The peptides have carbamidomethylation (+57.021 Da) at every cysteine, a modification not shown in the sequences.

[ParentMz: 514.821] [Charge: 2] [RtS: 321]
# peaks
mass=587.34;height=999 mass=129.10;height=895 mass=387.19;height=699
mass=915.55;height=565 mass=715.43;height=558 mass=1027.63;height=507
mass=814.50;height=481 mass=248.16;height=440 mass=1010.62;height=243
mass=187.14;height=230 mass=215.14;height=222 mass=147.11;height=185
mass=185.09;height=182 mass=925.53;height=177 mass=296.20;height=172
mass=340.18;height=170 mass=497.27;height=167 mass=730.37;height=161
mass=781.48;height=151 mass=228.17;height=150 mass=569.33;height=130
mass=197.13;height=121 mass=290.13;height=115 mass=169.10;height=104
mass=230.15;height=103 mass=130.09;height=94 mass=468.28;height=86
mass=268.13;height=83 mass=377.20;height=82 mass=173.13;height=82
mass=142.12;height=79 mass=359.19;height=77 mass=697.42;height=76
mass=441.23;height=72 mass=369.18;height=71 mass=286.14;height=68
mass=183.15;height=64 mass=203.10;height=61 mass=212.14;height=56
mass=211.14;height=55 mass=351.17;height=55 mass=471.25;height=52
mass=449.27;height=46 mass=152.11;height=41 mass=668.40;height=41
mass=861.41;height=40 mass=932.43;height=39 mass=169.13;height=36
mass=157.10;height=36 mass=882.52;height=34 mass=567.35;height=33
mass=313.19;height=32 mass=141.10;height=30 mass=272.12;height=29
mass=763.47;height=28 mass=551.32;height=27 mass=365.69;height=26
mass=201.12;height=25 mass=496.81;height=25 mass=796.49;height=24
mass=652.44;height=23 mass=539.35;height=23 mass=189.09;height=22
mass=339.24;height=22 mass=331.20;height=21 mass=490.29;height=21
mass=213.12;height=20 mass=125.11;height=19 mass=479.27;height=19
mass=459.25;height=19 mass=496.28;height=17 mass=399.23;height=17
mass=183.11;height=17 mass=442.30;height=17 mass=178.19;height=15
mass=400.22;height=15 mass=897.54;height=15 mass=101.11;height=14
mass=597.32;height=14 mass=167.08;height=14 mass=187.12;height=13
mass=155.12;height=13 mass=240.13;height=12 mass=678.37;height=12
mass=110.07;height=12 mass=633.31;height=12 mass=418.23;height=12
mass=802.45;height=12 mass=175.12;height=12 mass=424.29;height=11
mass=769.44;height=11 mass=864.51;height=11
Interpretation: LTVKPIETK
Probability: 99%
Modified residues: none; Chemical formula: C47H85N11O14; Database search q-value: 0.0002; Neutral mass: 1027.627 Da
Peak identities: 147.11 is y1, 248.16 is y2, 377.20 is y3, 490.29 is y4, 587.34 is y5, 715.43 is y6, 814.50 is y7, 915.55 is y8, 215.14 is b2, 442.30 is b4, 539.35 is b5, 652.44 is b6, 781.48 is b7, 882.52 is b8, 129.10 is y1-H2O, 130.09 is y1-NH3, 230.15 is y2-H2O, 359.19 is y3-H2O, 569.33 is y5-H2O, 697.42 is y6-H2O, 796.49 is y7-H2O, 897.54 is y8-H2O, 449.27 is y8-H2O++, 197.13 is b2-H2O, 296.20 is b3-H2O, 424.29 is b4-H2O, 763.47 is b7-H2O, 187.14 is a2, 173.13 is int TV-CO, 183.11 is int TV-H2O, 183.15 is int PI-CO, 201.12 is int TV, 211.14 is int PI, 228.17 is int VK, 339.24 is int KPI, 340.18 is int PIE, 441.23 is int PIET, 468.28 is int KPIE, 101.11 is imm K

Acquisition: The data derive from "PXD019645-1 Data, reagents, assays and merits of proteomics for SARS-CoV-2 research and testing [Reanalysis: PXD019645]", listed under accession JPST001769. Proteolysis was carried out with trypsin. The spectra were recorded on Orbitrap Fusion Lumos.